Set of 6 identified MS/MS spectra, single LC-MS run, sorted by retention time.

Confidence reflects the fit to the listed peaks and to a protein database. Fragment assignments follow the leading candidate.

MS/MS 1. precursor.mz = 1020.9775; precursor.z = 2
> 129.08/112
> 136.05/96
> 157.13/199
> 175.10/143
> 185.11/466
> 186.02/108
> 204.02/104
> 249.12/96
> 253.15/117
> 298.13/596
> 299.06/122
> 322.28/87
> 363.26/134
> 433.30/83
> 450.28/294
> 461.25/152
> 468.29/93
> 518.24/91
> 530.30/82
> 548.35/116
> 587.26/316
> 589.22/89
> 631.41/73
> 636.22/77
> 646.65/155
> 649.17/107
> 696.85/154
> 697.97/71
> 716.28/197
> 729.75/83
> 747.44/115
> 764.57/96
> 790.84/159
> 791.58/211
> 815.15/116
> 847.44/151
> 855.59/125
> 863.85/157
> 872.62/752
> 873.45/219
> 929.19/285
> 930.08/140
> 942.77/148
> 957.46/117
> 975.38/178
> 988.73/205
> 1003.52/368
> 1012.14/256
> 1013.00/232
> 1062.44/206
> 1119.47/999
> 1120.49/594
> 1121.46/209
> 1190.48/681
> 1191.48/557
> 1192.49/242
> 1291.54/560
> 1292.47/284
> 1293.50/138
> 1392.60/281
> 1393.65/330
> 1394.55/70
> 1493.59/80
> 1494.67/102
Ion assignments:
ion	m/z
y1	175.10
y3	363.26
y4	450.28
y5	587.26
y6	716.28
y7	847.44
y8	975.38
y9	1062.44
y10	1119.47
y11	1190.48
y12	1291.54
y13	1392.60
y13^2	696.85
y14	1493.59
y14^2	747.44
y15^2	790.84
y16^2	872.62
y17^2	929.19
b2	185.11
b3	298.13
b4	461.25
b5	548.35
y8-H2O	957.46
b5-H2O	530.30
b6-H2O	631.41
a4	433.30
a2 or y1-H2O	157.13
parent-H2O^2	1012.14
imm Y	136.05
y10+i	1120.49
y11+i	1191.48
y12+i	1292.47
Matches:
* ALIYSTTTAGSQMEHSGMR - secure, 99%

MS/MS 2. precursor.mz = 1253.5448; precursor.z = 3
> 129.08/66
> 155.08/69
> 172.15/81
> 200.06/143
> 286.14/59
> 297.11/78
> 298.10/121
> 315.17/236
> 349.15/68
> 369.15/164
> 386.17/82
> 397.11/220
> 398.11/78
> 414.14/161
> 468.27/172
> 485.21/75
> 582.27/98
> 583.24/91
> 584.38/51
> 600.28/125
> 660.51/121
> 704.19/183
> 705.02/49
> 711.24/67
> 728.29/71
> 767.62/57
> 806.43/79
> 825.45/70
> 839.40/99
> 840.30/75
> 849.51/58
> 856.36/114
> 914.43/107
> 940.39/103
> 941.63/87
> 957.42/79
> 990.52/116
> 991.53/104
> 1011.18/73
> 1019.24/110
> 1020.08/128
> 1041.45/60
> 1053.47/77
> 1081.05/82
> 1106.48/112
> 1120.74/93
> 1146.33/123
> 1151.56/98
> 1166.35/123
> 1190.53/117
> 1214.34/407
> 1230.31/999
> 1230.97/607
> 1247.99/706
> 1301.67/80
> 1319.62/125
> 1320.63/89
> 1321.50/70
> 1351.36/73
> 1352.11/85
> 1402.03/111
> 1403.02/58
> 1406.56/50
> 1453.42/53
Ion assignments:
ion	m/z
y3	349.15
y7	806.43
y10	1151.56
y12	1319.62
y13	1406.56
b3	298.10
b4	397.11
b5	468.27
b7	711.24
b8	839.40
b9	940.39
b10	1041.45
y12-H2O	1301.67
y20-H2O^2	1081.05
a2	155.08
a4	369.15
parent-H2O^3	1247.99
b4+i	398.11
y12+i	1320.63
Matches:
* (-17.03)-QADVADQQTTELPAENGETENQSPASEEEKEAKSD - probable, 90%

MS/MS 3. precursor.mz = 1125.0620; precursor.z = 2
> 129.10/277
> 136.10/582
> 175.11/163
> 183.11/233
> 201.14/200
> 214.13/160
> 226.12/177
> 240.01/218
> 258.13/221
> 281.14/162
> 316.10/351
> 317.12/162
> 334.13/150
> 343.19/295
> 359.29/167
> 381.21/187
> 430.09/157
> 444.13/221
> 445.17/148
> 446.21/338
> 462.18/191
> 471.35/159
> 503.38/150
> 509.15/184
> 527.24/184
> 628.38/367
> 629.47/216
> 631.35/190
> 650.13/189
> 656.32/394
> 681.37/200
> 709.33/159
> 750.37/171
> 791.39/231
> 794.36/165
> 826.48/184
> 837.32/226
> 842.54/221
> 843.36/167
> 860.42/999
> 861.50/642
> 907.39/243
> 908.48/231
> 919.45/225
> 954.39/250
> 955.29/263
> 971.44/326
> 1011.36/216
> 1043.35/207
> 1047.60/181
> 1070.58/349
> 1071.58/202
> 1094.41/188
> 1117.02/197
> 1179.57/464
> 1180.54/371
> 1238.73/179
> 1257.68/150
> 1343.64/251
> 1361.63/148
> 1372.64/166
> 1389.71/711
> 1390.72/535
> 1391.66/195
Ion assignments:
ion	m/z
y2	334.13
y3	462.18
y7	860.42
y9	1070.58
y11	1238.73
b3	214.13
b4	343.19
b5	471.35
b8	826.48
b9	954.39
b10	1011.36
b12	1179.57
b14	1389.71
y2-H2O	316.10
b14-NH3	1372.64
y7+i	861.50
y9+i	1071.58
b12+i	1180.54
b14+i	1390.72
Matches:
* AAAEKPEEQGPAPLPISTQEW - secure, 99%

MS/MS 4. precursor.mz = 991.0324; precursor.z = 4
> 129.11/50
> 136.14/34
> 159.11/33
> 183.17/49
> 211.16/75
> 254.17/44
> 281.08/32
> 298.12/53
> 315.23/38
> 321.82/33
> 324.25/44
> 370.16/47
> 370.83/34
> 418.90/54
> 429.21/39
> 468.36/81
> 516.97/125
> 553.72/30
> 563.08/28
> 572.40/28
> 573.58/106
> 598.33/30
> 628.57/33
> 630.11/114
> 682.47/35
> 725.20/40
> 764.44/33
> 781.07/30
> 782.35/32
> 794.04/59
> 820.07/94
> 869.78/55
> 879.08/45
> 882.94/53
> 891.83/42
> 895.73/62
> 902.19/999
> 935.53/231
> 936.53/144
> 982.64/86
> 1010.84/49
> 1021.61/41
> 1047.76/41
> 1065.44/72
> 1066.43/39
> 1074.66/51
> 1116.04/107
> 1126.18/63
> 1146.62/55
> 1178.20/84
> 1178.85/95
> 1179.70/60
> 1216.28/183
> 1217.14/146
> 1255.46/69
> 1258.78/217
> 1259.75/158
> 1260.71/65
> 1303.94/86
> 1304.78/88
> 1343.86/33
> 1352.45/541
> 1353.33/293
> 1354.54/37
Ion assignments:
ion	m/z
y9	1065.44
y25^2	1255.46
y26^2	1303.94
y27^2	1352.45
y27^3	902.19
b2	254.17
b6^2	321.82
b7^2	370.16
b8^2	418.90
b9	935.53
b9^2	468.36
b10^2	516.97
b11^2	573.58
b12	1258.78
b12^2	630.11
a1	129.11
b9+i	936.53
y9+i	1066.43
b12+i	1259.75
Matches:
* RPPPPPPPVPLLPPGTTSSAGPSTTLPSKAPSTLDFTER - probable, 90%

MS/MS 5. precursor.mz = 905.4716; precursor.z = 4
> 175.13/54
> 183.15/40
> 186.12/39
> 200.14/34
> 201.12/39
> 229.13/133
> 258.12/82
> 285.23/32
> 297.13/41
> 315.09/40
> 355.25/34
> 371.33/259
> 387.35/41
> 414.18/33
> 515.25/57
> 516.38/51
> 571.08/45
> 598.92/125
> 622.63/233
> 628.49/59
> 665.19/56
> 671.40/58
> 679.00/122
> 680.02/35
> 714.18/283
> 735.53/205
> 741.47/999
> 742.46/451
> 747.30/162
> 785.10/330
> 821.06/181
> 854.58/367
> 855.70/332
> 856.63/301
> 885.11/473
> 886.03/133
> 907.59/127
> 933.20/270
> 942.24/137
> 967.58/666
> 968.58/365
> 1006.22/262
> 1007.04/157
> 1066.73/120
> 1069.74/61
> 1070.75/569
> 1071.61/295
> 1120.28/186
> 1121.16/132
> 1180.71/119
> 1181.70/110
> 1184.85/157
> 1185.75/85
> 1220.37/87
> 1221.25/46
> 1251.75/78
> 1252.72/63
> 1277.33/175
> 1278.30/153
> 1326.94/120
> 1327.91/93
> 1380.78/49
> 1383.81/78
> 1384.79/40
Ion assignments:
ion	m/z
y1	175.13
y3	387.35
y7	854.58
y8	967.58
y9	1066.73
y10	1180.71
y11	1251.75
y12	1380.78
b4	515.25
b4^2	258.12
b12^2	679.00
b13^2	735.53
b14^2	785.10
b18^2	942.24
b18^3	628.49
b19^2	1006.22
b20^2	1070.75
b20^3	714.18
b21^2	1120.28
b21^3	747.30
b22^2	1184.85
b23^2	1220.37
b24^2	1277.33
b25^2	1326.94
b25^3	885.11
b18-H2O^2	933.20
b6^2 or y6^2	371.33
y6 or b6	741.47
y8+i	968.58
y10+i	1181.70
y11+i	1252.72
Matches:
* MVFHPEREGGSEIVAATAQEVEANVLIPQEVLR - secure, 99%

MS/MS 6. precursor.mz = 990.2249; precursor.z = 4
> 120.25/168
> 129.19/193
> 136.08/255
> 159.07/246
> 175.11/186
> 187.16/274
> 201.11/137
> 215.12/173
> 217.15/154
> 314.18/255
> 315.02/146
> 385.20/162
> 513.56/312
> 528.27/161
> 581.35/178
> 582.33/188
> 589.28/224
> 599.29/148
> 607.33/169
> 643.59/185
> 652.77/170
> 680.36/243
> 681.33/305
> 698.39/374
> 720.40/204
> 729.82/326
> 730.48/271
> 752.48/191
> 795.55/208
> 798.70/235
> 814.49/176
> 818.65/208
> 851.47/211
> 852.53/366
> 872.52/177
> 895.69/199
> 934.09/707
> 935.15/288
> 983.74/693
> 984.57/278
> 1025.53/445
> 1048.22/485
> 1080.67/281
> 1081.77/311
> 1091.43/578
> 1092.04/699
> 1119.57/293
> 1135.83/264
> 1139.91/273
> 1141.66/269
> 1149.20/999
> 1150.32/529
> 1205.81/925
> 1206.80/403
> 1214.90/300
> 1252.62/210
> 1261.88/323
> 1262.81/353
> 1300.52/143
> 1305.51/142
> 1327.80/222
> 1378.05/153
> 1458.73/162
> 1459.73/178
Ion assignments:
ion	m/z
y1	175.11
y10	1119.57
y13	1458.73
y13^2	729.82
y15^2	852.53
y16^2	934.09
y17^2	983.74
y18^2	1048.22
y19^2	1091.43
y20^2	1149.20
y21^2	1205.81
y22^2	1261.88
y23^2	1327.80
y24^2	1378.05
b2	215.12
b5	528.27
b6	599.29
b7	698.39
b6-H2O	581.35
b6-NH3	582.33
b7-H2O	680.36
a2	187.16
y12^2 or b7-NH3	681.33
b8 or y14^2	795.55
imm F	120.25
imm Y	136.08
y13+i	1459.73
Matches:
* TIANQAVPFSACTMLLDSEVYNMPLESQGDENKSVR - secure, 99%

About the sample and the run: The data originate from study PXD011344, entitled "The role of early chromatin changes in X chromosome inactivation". The sample was taken from Mus musculus. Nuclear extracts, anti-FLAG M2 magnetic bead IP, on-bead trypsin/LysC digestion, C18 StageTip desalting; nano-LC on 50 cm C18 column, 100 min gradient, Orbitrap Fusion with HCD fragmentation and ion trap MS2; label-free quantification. Sample conditions: strain: TX1072 female embryonic stem cell line or derived clone; material: embryonic stem cell nuclear extract; extract: anti-FLAG immunoprecipitation, on-bead digest. The proteins were cleaved with trypsin. Fragmentation: HCD; instrument: Orbitrap Fusion. Low-resolution MS/MS; allow 0.5 m/z on fragment masses.